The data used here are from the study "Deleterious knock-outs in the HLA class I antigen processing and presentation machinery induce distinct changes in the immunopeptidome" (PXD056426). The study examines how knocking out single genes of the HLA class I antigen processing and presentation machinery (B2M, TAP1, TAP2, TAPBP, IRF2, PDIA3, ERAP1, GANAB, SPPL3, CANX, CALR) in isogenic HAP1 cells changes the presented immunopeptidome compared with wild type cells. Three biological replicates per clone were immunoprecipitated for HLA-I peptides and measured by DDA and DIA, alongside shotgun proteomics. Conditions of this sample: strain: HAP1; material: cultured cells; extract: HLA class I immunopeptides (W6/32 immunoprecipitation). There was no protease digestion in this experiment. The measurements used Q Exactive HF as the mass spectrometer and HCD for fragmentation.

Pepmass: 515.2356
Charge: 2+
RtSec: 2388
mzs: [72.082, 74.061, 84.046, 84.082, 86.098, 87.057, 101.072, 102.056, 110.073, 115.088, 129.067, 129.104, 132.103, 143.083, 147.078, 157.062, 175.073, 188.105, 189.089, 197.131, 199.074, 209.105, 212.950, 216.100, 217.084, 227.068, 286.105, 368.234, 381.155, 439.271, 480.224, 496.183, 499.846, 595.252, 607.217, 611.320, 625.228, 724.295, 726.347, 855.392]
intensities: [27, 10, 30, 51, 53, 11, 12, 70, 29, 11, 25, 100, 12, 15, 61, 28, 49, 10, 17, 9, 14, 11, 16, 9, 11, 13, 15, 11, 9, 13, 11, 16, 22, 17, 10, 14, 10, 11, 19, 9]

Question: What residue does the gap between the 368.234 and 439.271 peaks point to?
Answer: Peak-to-peak difference 71.037; matches alanine (A), residue mass 71.037.

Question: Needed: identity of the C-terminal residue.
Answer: L/I, leucine or isoleucine.

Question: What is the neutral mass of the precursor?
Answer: (m/z − 1.00728) × 2 = 1028.457 Da.

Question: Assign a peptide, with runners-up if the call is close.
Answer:
#1 SSEDGDAHVL (near certain)

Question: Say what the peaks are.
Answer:
72.082  immonium V
84.046  immonium E-H2O
86.098  immonium L/I
102.056  immonium E
110.073  immonium H
132.103  y1
147.078  a2
157.062  b2-H2O
175.073  b2
286.105  b3-H2O
368.234  y3
381.155  int(GDAH)
439.271  y4
611.320  y6
726.347  y7
855.392  y8